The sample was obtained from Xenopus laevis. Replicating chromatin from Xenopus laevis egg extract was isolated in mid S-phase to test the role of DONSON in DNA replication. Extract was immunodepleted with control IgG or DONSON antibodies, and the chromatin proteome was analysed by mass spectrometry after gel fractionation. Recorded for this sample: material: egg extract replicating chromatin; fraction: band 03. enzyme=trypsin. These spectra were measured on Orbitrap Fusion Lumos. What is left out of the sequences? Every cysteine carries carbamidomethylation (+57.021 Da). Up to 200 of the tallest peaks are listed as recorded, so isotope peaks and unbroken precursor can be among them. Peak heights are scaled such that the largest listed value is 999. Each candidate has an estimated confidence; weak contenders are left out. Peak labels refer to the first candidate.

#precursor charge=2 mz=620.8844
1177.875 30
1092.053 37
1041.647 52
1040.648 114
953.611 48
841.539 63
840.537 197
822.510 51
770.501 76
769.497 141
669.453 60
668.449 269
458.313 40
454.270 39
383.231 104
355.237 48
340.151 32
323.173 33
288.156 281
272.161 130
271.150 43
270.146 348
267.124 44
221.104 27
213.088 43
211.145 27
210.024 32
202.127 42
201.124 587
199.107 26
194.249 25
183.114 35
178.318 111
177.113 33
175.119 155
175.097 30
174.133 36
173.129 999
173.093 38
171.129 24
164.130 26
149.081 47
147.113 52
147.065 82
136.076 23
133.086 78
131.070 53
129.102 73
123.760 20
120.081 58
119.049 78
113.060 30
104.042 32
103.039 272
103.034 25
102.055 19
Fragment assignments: y1 175.119, y4 458.313, y6 668.449, y7 769.497, y8 840.537, y9 953.611, y10 1040.648, b2 201.124, b3 288.156, y8-H2O 822.510, b2-H2O 183.114, b3-H2O 270.146, b4-H2O 383.231, b5-H2O 454.270, a2 173.129, internal AT 173.093, internal TP 199.107, internal PL 211.145, internal SLA 272.161, a2 iso1 174.133, b2 iso1 202.127, b3-H2O iso1 271.150, y6 iso1 669.453, y7 iso1 770.501, y8 iso1 841.539, y10 iso1 1041.647
Match: SLSLATPLAVIR (almost certain)
Chemical formula: C56H101N15O16; Calculated mass: 1239.7551 Da; Explained intensity: 73%; Bond coverage: 7 of 11; Stretches of unproven order: S1-L2, P7-L8, A9-I11